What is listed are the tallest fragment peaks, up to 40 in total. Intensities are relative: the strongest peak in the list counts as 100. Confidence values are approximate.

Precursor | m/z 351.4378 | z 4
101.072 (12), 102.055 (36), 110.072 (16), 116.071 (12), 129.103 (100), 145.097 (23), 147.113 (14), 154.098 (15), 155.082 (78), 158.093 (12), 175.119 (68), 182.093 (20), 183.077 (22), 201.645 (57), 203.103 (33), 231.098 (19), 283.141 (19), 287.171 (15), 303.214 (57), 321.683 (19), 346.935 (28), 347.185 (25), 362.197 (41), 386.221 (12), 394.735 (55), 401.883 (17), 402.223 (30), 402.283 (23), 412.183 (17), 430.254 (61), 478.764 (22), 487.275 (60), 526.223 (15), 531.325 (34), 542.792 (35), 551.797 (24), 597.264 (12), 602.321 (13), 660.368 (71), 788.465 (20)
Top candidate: QATENAKEEVKR (prob. 0.99)
Molecular formula: C57H99N19O22 | Theoretical neutral mass: 1401.7212 Da | Error: +0.6 ppm | Explained intensity: 74% | Bonds covered: 10 of 11 | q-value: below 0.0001 | Species: Mus musculus | Observed mass: 1401.722 Da
Annotated peaks:
| m/z | ion |
|---|---|
| 101.07 | a1+ |
| 102.06 | immonium E |
| 158.09 | y1-NH3+ |
| 175.12 | y1+ |
| 182.09 | b2-H2O+ |
| 183.08 | b2-NH3+ |
| 201.65 | y3++ |
| 203.10 | TE-CO internal |
| 231.10 | TE internal |
| 283.14 | b3-H2O+ |
| 287.17 | y7+++ |
| 303.21 | y2+ |
| 321.68 | y5-H2O++ |
| 346.94 | precursor-H2O++++ |
| 347.19 | precursor-NH3++++ |
| 386.22 | y6-NH3++ |
| 394.74 | y6++ |
| 401.88 | y10+++ |
| 402.28 | y3+ |
| 412.18 | b4-H2O+ |
| 430.25 | y7++ |
| 478.76 | y8-NH3++ |
| 487.28 | y8++ |
| 526.22 | b5-H2O+ |
| 531.33 | y4+ |
| 542.79 | y9-H2O++ |
| 551.80 | y9++ |
| 597.26 | b6-H2O+ |
| 602.32 | y10++ |
| 660.37 | y5+ |
| 788.47 | y6+ |

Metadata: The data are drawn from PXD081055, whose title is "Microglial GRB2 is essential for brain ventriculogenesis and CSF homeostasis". The sample derives from Mus musculus. Conditions of this sample: material: whole brain; genotype: microglia-specific Grb2 knockout (Cx3cr1-Cre Grb2 fl/fl); health: hydrocephalus. Digestion: trypsin. The mass spectrometer used was Q Exactive Plus, with HCD as the fragmentation method.